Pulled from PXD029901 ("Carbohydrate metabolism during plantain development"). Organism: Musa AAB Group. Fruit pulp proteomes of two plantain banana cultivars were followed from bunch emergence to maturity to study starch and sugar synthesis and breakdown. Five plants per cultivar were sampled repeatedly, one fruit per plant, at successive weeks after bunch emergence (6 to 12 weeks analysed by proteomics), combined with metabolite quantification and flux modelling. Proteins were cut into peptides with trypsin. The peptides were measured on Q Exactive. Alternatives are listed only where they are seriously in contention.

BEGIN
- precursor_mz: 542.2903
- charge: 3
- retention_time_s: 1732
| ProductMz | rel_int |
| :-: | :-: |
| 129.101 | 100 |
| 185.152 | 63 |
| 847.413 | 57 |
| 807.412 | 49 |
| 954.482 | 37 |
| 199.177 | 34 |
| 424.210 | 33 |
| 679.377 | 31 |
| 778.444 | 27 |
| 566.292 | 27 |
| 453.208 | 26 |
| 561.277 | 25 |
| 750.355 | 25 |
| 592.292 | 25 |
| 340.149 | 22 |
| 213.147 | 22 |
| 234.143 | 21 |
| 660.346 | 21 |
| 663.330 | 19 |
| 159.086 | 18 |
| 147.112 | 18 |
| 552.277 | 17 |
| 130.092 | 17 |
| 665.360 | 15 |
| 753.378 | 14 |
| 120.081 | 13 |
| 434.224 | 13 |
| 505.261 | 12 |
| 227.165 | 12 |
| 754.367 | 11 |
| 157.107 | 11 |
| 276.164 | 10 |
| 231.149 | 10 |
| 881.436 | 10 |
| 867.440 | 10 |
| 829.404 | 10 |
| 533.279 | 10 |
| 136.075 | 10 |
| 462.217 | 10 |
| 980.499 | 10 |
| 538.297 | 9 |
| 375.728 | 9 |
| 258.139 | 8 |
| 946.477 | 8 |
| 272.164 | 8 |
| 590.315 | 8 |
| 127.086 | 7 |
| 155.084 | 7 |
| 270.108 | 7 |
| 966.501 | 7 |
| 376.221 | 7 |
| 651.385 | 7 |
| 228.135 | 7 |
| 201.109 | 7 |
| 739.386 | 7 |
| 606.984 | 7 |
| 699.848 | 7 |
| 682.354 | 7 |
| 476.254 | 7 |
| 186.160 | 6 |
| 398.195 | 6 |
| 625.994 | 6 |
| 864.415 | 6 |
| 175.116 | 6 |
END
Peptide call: LLDSHLVPSASAAESK
P(correct): 0.99
Mods: none | Elemental formula: C70H117N19O25 | Monoisotopic mass: 1623.8468 Da | Explained intensity: 46% | Backbone bonds with an ion: 11 of 15 | Observed mass: 1623.849 Da | Order not shown by the fragments: D3-H5, A13-E14
Peak assignments: 147.112 = y1, 234.143 = y2, 434.224 = y4, 505.261 = y5, 592.292 = y6, 663.330 = y7, 750.355 = y8, 847.413 = y9, 424.210 = y9^2, 946.477 = y10, 699.848 = y14^2, 566.292 = b5, 679.377 = b6, 778.444 = b7, 129.101 = y1-H2O, 829.404 = y9-H2O, 199.177 = a2, 538.297 = a5, 651.385 = a6, 453.208 = internal-LDSH